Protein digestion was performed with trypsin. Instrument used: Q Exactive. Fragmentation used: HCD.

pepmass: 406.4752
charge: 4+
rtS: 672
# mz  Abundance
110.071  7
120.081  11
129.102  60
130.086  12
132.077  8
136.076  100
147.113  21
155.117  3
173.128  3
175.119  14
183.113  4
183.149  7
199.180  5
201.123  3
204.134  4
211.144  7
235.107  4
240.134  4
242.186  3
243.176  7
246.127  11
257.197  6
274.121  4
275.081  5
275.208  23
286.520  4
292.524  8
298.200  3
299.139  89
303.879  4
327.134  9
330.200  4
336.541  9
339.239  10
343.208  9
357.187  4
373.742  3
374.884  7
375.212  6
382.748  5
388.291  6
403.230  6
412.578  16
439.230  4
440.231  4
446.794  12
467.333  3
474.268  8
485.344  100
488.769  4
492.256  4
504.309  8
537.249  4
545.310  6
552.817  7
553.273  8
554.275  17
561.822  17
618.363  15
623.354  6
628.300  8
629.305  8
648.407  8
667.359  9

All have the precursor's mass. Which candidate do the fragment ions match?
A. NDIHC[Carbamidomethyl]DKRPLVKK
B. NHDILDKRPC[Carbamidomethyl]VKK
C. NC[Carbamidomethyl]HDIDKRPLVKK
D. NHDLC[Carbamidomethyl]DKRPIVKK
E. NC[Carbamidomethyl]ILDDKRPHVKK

(E)
Count of matched b and y ions: 2 for A, 2 for B, 3 for C, 2 for D and 12 for E.

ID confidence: firm, 99%
Matched peaks:
y1-H2O 129.102
y2 275.208
y1 147.113
y9++ 561.822
y10+++ 412.578
y10++ 618.363
y7++ 446.794
y1-NH3 130.086
y8+++ 336.541
y8++ 504.309
y9-H2O++ 552.817
imm. H 110.071
y9+++ 374.884
y2-H2O 257.197
b2 275.081
y6++ 382.748
y7+++ 298.200